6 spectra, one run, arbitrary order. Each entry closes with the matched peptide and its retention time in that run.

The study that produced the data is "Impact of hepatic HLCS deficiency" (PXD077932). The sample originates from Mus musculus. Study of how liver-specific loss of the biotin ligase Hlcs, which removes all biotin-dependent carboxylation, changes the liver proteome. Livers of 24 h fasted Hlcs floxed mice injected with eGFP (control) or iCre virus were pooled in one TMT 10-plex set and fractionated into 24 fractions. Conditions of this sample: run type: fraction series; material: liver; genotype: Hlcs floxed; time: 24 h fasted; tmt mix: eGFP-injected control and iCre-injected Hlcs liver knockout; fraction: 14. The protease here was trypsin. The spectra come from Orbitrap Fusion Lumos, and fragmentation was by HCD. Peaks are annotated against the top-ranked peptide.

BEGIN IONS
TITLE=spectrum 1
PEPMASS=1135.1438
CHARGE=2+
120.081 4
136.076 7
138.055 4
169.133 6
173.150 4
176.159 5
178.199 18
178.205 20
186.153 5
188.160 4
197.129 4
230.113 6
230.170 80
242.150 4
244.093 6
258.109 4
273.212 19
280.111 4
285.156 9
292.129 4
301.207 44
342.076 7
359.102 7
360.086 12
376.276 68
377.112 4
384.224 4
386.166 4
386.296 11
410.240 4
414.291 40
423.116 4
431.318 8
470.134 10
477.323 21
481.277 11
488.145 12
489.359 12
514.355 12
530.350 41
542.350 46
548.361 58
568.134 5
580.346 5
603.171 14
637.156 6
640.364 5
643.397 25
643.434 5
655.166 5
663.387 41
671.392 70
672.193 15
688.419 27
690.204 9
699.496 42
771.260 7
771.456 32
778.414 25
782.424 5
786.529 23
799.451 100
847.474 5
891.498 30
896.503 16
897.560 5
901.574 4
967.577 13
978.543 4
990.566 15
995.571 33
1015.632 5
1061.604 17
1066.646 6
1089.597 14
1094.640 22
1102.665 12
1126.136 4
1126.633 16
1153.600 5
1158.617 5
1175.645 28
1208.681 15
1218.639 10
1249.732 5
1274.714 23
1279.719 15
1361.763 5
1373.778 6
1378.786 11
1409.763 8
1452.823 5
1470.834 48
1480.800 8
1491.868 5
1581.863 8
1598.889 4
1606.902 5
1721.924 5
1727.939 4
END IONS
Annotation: {"y1": 376.276, "y2": 477.323, "y3": 548.361, "y4": 663.387, "y5": 778.414, "y6": 891.498, "y7": 990.566, "y8": 1061.604, "y9": 1175.645, "y10": 1274.714, "y11": 1373.778, "y12": 1470.834, "y13": 1598.889, "y14": 1727.939, "b1": 301.207, "b2": 414.291, "b3": 542.350, "b4": 671.392, "b5": 799.451, "b6": 896.503, "b7": 995.571, "b8": 1094.640, "b9": 1208.681, "b10": 1279.719, "b11": 1378.786, "b12": 1491.868, "b13": 1606.902, "b14": 1721.924, "y3-H2O": 530.350, "y9-NH3": 1158.617, "y12-H2O": 1452.823, "y13-NH3": 1581.863, "b5-NH3": 782.424, "b7-NH3": 978.543, "b11-NH3": 1361.763, "a1": 273.212, "a2": 386.296, "a3": 514.355, "a4": 643.397, "a5": 771.456, "a7": 967.577, "a8": 1066.646, "precursor-H2O++": 1126.136, "precursor-NH3++": 1126.633, "int(PV-CO)": 169.133, "int(PV)": 197.129, "int(QE-CO)": 230.113, "int(LQ)": 242.150, "int(QE)": 258.109, "int(VNA)": 285.156, "int(VVNA)": 384.224, "int(QEQ)": 386.166, "int(PVVN)": 410.240, "int(PVVNA)": 481.277, "int(PVVNAV)": 580.346, "cleaved tag": 230.170}
Candidate: [TMT6plex]-ALQEQPVVNAVIDDATK[TMT6plex] (very high)
tR = 66.3 min

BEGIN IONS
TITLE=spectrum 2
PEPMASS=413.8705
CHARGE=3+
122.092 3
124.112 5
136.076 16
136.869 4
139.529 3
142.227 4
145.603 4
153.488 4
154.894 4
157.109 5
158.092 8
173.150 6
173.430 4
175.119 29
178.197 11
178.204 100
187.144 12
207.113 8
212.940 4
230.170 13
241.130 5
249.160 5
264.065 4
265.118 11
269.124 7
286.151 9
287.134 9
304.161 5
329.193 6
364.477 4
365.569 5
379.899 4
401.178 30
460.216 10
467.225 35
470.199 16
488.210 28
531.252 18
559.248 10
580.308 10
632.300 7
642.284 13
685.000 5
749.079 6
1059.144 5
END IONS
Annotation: {"y1": 175.119, "y2": 304.161, "y3": 467.225, "y4": 580.308, "b2": 286.151, "b3": 401.178, "b4": 488.210, "b5": 559.248, "y1-H2O": 157.109, "y1-NH3": 158.092, "y2-NH3": 287.134, "b2-NH3": 269.124, "b4-H2O": 470.199, "b6-H2O": 642.284, "b8-NH3++": 460.216, "a5": 531.252, "Imm-Y": 136.076}
Candidate: REDSATLYER (very high)
tR = 21.1 min

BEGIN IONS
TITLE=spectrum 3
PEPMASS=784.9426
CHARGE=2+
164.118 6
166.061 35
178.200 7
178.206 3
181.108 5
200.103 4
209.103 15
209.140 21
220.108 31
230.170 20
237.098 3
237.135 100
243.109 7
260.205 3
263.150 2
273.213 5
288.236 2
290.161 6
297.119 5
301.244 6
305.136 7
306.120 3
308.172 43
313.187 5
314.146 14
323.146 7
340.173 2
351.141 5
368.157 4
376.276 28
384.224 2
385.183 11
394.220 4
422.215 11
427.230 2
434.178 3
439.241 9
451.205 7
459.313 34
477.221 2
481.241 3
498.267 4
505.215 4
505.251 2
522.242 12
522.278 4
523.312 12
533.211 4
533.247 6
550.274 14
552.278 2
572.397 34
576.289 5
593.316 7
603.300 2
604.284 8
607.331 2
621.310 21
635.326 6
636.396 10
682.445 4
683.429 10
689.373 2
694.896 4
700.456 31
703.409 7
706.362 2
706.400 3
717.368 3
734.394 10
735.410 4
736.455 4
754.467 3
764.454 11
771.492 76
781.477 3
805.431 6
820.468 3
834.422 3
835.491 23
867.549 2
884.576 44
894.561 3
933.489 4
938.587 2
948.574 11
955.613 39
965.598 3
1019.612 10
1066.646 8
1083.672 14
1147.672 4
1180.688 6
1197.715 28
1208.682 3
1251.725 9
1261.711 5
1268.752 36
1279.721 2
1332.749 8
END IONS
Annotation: {"y1": 376.276, "y2": 523.312, "y3": 636.396, "y4": 764.454, "y5": 835.491, "y6": 948.574, "y7": 1019.612, "y8": 1147.672, "y9": 1261.711, "y10": 1332.749, "y11++": 735.410, "b2": 237.135, "b3": 308.172, "b4": 422.215, "b5": 550.274, "b6": 621.310, "b7": 734.394, "b8": 805.431, "b9": 933.489, "y2-CH4SO": 459.313, "y3-CH4SO": 572.397, "y4-CH4SO": 700.456, "y5-CH4SO": 771.492, "y6-CH4SO": 884.576, "y7-CH4SO": 955.613, "y8-CH4SO": 1083.672, "y9-CH4SO": 1197.715, "y10-CH4SO": 1268.752, "y11-CH4SO++": 703.409, "b3-H2O": 290.161, "b5-NH3": 533.247, "b6-H2O": 603.300, "b6-NH3": 604.284, "b7-NH3": 717.368, "a2": 209.140, "a4": 394.220, "a5": 522.278, "a6": 593.316, "a7": 706.400, "int(QAI)": 313.187, "int(ANQ)": 314.146, "int(HAN)": 323.146, "int(QAIA)": 384.224, "int(ANQA)": 385.183, "int(NQAI)": 427.230, "int(HANQ)": 451.205, "cleaved tag": 230.170}
Candidate: VHANQAIAQLM[Oxidation]K[TMT6plex] (very high)
tR = 36.3 min

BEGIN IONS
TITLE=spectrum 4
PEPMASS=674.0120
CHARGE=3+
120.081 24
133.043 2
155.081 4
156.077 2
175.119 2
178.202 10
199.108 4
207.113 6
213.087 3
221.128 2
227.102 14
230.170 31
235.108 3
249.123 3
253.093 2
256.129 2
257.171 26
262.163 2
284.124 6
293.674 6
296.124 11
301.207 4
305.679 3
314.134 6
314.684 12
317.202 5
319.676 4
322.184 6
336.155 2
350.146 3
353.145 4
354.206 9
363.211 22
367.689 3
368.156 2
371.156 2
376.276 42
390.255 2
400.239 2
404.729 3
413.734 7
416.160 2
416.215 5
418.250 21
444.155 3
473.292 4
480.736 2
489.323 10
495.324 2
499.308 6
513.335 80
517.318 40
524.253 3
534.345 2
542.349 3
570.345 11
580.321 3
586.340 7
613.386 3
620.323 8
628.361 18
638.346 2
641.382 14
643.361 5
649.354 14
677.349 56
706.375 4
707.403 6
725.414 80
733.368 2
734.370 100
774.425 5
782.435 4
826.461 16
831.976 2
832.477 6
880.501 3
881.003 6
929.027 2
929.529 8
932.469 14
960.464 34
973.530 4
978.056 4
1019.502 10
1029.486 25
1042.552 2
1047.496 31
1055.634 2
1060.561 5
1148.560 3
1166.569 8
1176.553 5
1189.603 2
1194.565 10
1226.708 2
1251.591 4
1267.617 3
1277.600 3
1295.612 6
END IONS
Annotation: {"y1": 376.276, "y2": 513.335, "y2++": 257.171, "y3": 628.361, "y3++": 314.684, "y4": 725.414, "y4++": 363.211, "y5": 826.461, "y5++": 413.734, "y6": 973.530, "y7": 1060.561, "y8": 1189.603, "b1": 317.202, "b2": 418.250, "b3": 517.318, "b4": 677.349, "b5": 734.370, "b7": 960.464, "b8": 1047.496, "b9": 1194.565, "b10": 1295.612, "y2-H2O": 495.324, "y3-H2O++": 305.679, "y4-H2O": 707.403, "y4-H2O++": 354.206, "y5-H2O++": 404.729, "y7-H2O": 1042.552, "b2-H2O": 400.239, "b3-H2O": 499.308, "b8-H2O": 1029.486, "b9-H2O": 1176.553, "b10-H2O": 1277.600, "a2": 390.255, "a3": 489.323, "a4": 649.354, "a5": 706.375, "a7": 932.469, "a8": 1019.502, "a9": 1166.569, "a10": 1267.617, "int(GP)": 155.081, "int(TP)": 199.108, "int(SF-CO)": 207.113, "int(PD)": 213.087, "int(FT-CO)": 221.128, "int(PE)": 227.102, "int(SF)": 235.108, "int(FT)": 249.123, "int(DH)": 253.093, "int(GPE)": 284.124, "int(PES-H2O)": 296.124, "int(PES)": 314.134, "int(SFT)": 336.155, "int(PDH)": 350.146, "int(GPES)": 371.156, "int(C[Carbamidomethyl]GPE)": 444.155, "Imm-F": 120.081, "Imm-C(cam)": 133.043, "cleaved tag": 230.170}
Candidate: [TMT6plex]-STVC[Carbamidomethyl]GPESFTPDHK[TMT6plex] (very high)
tR = 44.2 min

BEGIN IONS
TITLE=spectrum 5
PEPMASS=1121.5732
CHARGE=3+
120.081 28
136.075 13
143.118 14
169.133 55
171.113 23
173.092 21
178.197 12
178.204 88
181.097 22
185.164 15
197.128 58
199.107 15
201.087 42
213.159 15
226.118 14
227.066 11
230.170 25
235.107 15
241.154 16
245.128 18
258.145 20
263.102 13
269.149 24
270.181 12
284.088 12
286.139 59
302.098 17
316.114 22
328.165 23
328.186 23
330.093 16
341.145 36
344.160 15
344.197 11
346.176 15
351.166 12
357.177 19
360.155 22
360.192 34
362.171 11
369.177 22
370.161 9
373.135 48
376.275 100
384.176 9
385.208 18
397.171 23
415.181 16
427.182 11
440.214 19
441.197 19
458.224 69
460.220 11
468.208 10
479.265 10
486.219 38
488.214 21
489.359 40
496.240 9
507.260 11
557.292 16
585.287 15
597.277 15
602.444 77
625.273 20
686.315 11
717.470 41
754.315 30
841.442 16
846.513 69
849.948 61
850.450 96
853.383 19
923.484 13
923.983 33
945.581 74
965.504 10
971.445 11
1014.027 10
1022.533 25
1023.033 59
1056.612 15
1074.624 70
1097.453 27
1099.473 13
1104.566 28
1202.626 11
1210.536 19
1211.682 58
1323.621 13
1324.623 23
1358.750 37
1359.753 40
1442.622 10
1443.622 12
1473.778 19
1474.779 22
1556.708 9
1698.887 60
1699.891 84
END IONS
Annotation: {"y1": 376.275, "y2": 489.359, "y3": 602.444, "y4": 717.470, "y5": 846.513, "y6": 945.581, "y7": 1074.624, "y8": 1211.682, "y9": 1358.750, "y10": 1473.778, "y12": 1698.887, "y12++": 849.948, "y13++": 923.484, "y15++": 1022.533, "b2": 201.087, "b3": 316.114, "b4": 373.135, "b5": 486.219, "b6": 585.287, "b23++": 1323.621, "y7-H2O": 1056.612, "y12-NH3++": 841.442, "y15-NH3++": 1014.027, "b5-H2O": 468.208, "a2": 173.092, "a5": 458.224, "a6": 557.292, "int(GIV)": 270.181, "int(EDG-H2O)": 284.088, "int(DGI)": 286.139, "int(EDG)": 302.098, "int(PTF-H2O)": 328.165, "int(VLD)": 328.186, "int(PQD)": 341.145, "int(YPT-H2O)": 344.160, "int(FPV)": 344.197, "int(PTF)": 346.176, "int(DFP)": 360.155, "int(PVY)": 360.192, "int(YPT)": 362.171, "int(DGIV)": 385.208, "int(EDGI)": 415.181, "int(FPQD)": 488.214, "int(FPVY)": 507.260, "int(PQDFH)": 625.273, "int(PTFPQD)": 686.315, "int(PQDFHE)": 754.315, "Imm-F": 120.081, "Imm-Y": 136.075, "cleaved tag": 230.170, "y12++ M+1": 850.450, "y15++ M+1": 1023.033, "y9 M+1": 1359.753, "y10 M+1": 1474.779, "y12 M+1": 1699.891}
Candidate: AEDGIVLDFPVYPTFPQDFHEVEDLIK[TMT6plex] (very high)
tR = 81.0 min

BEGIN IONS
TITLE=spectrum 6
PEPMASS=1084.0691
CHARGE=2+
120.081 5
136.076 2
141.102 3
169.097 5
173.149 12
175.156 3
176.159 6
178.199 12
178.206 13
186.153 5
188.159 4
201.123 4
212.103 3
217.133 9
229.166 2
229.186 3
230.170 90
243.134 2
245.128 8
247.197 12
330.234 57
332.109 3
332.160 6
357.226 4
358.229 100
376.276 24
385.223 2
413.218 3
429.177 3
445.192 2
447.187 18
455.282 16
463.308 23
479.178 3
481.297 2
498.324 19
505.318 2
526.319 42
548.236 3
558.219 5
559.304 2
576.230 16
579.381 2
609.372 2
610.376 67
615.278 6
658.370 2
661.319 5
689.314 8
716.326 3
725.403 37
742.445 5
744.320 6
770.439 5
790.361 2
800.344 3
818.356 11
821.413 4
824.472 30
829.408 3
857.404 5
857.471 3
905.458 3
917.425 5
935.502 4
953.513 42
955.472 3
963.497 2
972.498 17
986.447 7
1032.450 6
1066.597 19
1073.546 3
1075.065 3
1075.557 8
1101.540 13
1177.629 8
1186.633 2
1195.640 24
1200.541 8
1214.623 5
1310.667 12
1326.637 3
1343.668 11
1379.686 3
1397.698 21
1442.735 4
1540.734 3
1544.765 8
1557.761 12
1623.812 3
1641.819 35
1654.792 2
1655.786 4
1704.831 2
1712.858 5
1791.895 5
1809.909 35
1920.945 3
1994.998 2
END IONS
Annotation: {"y1": 376.276, "y2": 463.308, "y3": 610.376, "y4": 725.403, "y5": 824.472, "y6": 953.513, "y7": 1066.597, "y8": 1195.640, "y9": 1310.667, "y10": 1397.698, "y11": 1544.765, "y12": 1641.819, "y12++": 821.413, "y13": 1712.858, "y14": 1809.909, "y14++": 905.458, "b1": 358.229, "b2": 455.282, "b3": 526.319, "b5": 770.439, "b6": 857.471, "b7": 972.498, "b8": 1101.540, "b9": 1214.623, "b10": 1343.668, "b11": 1442.735, "b12": 1557.761, "b13": 1704.831, "y6-H2O": 935.502, "y8-H2O": 1177.629, "y10-H2O": 1379.686, "y12-H2O": 1623.812, "b7-NH3": 955.472, "b10-NH3": 1326.637, "b12-NH3": 1540.734, "a1": 330.234, "a3": 498.324, "a5": 742.445, "a8": 1073.546, "a9": 1186.633, "precursor-H2O++": 1075.065, "precursor-NH3++": 1075.557, "int(PA-CO)": 141.102, "int(PA)": 169.097, "int(PF-CO)": 217.133, "int(EI)": 243.134, "int(PF)": 245.128, "int(SDE)": 332.109, "int(PFS)": 332.160, "int(PAPF)": 413.218, "int(SDEI)": 445.192, "int(PFSD)": 447.187, "int(FSDE)": 479.178, "int(PFSDE)": 576.230, "int(PAPFSD)": 615.278, "int(PFSDEI)": 689.314, "Imm-F": 120.081, "cleaved tag": 230.170}
Candidate: [TMT6plex]-QPAPFSDEIEVDFSK[TMT6plex] (very high)
tR = 66.4 min